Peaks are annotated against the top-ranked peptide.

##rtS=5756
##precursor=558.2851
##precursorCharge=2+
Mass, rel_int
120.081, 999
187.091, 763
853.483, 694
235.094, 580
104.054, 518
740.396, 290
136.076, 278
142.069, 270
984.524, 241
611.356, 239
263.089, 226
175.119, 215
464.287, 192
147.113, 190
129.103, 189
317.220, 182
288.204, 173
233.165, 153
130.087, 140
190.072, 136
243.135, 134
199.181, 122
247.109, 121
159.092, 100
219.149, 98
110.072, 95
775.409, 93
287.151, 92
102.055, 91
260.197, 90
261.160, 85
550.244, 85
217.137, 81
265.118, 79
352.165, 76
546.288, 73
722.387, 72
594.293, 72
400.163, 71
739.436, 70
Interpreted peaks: 147.11 (y1 +K), 260.20 (y2 +I), 317.22 (y3 +G), 464.29 (y4 +F), 611.36 (y5 +F), 740.40 (y6 +E), 853.48 (y7 +L), 984.52 (y8 +M), 263.09 (b2 +MM), 129.10 (y1-H2O), 130.09 (y1-NH3), 722.39 (y6-H2O), 235.09 (a2), 243.14 (int(LE)), 352.17 (int(FFG)), 102.06 (immonium E), 104.05 (immonium M), 120.08 (immonium F)
Best hit: MMLEFFGIK
Match confidence: confident
Modified residues: none; Intensity explained: 61%; Protein match: Opioid growth factor receptor-like protein 1 (OGFRL1, Q5TC84); Precursor neutral mass: 1114.556 Da; Residues whose order the peaks leave open: none

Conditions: Origin (species): Homo sapiens. Conditions of this sample: material: kidney tissue; method: LC-MS/MS, Q Exactive HF. The protease used was trypsin. The fragments were produced by HCD.